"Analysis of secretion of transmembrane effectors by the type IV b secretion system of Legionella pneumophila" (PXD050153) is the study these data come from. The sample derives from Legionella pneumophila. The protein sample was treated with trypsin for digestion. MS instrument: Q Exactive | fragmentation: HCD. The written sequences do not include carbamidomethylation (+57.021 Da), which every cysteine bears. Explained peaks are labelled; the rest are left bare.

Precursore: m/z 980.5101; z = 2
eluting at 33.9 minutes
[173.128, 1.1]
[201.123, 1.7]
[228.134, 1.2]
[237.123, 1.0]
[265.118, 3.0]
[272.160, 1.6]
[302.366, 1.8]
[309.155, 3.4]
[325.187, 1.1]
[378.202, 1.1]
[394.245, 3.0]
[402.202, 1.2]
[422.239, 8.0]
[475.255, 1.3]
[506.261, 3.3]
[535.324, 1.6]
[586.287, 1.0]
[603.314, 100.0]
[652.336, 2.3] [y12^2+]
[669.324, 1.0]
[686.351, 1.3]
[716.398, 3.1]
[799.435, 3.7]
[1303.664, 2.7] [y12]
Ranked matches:
* AGKSIAEPGFNVQEALNSK: tentative